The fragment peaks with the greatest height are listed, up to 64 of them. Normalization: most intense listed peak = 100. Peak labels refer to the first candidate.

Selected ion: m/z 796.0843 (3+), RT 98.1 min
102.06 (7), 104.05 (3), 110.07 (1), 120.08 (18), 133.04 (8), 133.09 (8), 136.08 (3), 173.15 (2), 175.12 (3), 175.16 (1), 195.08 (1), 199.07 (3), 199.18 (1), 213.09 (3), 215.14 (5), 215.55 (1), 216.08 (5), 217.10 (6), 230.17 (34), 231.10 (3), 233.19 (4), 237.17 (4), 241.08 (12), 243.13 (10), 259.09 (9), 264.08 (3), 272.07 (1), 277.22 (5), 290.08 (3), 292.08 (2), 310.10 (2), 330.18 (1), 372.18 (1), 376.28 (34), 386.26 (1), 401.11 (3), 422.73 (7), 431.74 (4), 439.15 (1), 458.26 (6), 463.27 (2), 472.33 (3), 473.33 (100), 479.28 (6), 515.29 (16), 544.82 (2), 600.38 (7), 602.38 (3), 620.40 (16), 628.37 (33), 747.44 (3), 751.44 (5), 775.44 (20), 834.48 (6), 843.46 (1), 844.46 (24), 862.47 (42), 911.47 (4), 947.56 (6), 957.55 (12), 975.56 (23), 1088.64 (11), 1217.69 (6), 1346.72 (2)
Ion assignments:
m/z 102.06: immonium E
m/z 104.05: immonium M
m/z 120.08: immonium F
m/z 133.04: immonium C(cam)
m/z 215.14: int. LE-CO
m/z 230.17: whole tag
m/z 231.10: int. EE-CO
m/z 237.17: y2^2+
m/z 241.08: int. EE-H2O
m/z 243.13: int. LE
m/z 259.09: int. EE
m/z 264.08: int. C(cam)M-CO
m/z 272.07: int. EC(cam)-H2O
m/z 290.08: int. EC(cam)
m/z 292.08: int. C(cam)M
m/z 372.18: int. LEE
m/z 376.28: y1
m/z 439.15: int. C(cam)MF
m/z 458.26: b2
m/z 473.33: y2
m/z 515.29: b3
m/z 600.38: a4
m/z 602.38: y3-H2O
m/z 620.40: y3
m/z 628.37: b4
m/z 747.44: a5
m/z 751.44: y4
m/z 775.44: b5
m/z 834.48: a6
m/z 844.46: b6-H2O
m/z 862.47: b6
m/z 911.47: y5
m/z 947.56: a7
m/z 957.55: b7-H2O
m/z 975.56: b7
m/z 1088.64: b8
m/z 1217.69: b9
m/z 1346.72: b10
First choice: (tmt)-PMGIFSILEEEC(cam)MFPK(tmt)
Probability correct: 0.99
Modifications: a TMT 6/10/11-plex tag on the N-terminus, carbamidomethylation on C12 and a TMT 6/10/11-plex tag on K16; Formula: C103[13C]8H174N20[15N]2O29S3; Intensity explained: 86%; Backbone bonds with an ion: 14 of 15; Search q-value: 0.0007; Precursor neutral mass: 2385.231 Da

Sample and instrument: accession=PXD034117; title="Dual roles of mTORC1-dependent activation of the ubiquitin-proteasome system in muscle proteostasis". The sample derives from Mus musculus. Enzymatic digestion was performed using trypsin. MS instrument: Q Exactive HF.